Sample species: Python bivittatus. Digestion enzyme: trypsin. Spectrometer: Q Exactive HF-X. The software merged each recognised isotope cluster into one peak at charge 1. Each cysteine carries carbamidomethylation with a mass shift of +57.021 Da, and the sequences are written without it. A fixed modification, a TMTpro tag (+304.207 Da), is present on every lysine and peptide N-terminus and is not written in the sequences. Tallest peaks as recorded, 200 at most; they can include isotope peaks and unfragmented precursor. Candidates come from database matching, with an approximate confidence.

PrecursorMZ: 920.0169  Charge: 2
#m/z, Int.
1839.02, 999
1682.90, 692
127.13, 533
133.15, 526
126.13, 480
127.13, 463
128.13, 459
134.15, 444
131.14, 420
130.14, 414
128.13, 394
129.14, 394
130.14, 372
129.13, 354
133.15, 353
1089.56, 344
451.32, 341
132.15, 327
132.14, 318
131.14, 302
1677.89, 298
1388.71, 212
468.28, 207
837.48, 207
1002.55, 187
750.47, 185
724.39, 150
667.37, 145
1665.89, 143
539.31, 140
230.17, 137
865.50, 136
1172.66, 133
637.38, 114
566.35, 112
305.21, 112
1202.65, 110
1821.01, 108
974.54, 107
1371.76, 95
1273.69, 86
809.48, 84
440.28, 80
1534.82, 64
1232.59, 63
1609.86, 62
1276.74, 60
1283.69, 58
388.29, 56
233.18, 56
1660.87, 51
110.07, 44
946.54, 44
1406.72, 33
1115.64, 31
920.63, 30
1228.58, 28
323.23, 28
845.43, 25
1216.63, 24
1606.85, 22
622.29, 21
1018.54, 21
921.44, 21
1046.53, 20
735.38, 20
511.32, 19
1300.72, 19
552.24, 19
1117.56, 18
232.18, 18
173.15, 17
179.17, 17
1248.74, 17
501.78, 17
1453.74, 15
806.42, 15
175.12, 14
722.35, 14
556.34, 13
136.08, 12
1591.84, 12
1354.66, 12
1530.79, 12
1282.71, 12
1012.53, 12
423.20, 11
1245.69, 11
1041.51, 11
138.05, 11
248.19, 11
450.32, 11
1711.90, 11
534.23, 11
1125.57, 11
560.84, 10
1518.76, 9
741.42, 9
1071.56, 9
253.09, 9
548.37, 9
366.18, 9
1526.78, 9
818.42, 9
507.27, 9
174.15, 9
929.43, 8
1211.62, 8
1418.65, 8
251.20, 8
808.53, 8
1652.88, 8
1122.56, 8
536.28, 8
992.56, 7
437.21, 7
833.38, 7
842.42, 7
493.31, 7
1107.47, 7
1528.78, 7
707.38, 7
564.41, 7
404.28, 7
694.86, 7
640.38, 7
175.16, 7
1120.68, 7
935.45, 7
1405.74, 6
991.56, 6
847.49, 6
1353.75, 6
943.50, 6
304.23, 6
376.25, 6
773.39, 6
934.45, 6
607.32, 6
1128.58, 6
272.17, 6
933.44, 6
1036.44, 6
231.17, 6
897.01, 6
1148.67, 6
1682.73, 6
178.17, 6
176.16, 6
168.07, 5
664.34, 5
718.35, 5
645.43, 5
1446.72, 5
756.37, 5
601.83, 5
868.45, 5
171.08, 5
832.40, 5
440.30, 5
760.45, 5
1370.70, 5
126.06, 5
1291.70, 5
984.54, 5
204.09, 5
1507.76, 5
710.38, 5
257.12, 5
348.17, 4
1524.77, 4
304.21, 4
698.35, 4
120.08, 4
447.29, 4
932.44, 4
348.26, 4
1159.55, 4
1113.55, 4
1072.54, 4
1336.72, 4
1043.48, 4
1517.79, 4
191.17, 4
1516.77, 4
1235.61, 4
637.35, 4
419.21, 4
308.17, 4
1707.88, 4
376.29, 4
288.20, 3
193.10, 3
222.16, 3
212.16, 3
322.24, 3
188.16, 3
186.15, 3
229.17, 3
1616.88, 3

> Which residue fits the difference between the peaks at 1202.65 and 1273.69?
The two peaks differ by 71.04; this matches alanine (A), residue mass 71.04.

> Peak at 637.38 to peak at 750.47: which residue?
The difference is 113.09, which corresponds to leucine or isoleucine (L/I), residue mass 113.08.

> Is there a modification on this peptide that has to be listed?
Nope.

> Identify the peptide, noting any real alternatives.
YAQGLHDLADK
Reliability: 99%
Next best: none close

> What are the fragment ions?
110.07 (immonium H); 126.13 (reporter); 127.13 (reporter); 127.13 (reporter); 128.13 (reporter); 128.13 (reporter); 129.13 (reporter); 129.14 (reporter); 130.14 (reporter); 130.14 (reporter); 131.14 (reporter); 131.14 (reporter); 132.14 (reporter); 132.15 (reporter); 133.15 (reporter); 133.15 (reporter); 134.15 (reporter); 136.08 (immonium Y); 253.09 (int. HD); 257.12 (int. AQG); 305.21 (cleaved tag); 308.17 (int. GLH); 366.18 (int. LHD); 423.20 (int. GLHD); 437.21 (int. HDLA); 440.28 (a1); 451.32 (y1); 468.28 (b1); 501.78 (y6²⁺); 511.32 (a2); 536.28 (b7-H2O²⁺); 539.31 (b2); 566.35 (y2); 601.83 (b8²⁺); 637.35 (b9²⁺); 637.38 (y3); 667.37 (b3); 694.86 (b10²⁺); 724.39 (b4); 750.47 (y4); 809.48 (a5); 837.48 (b5); 847.49 (y5-H2O); 865.50 (y5); 946.54 (a6); 974.54 (b6); 984.54 (y6-H2O); 1002.55 (y6); 1071.56 (b7-H2O); 1072.54 (b7-NH3); 1089.56 (b7); 1115.64 (y7); 1172.66 (y8); 1202.65 (b8); 1245.69 (a9); 1273.69 (b9); 1282.71 (y9-H2O); 1283.69 (y9-NH3); 1300.72 (y9); 1353.75 (y10-H2O); 1370.70 (b10-H2O); 1371.76 (y10); 1388.71 (b10); 1839.02 (prec)

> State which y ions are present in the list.
y1, y2, y3, y4, y5, y6, y7, y8, y9 and y10.

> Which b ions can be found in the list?
b1, b2, b3, b4, b5, b6, b7, b8, b9 and b10.

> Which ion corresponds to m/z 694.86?
m/z 694.86 corresponds to b10²⁺, i.e. the first 10 residues (YAQGLHDLAD), charge 2+.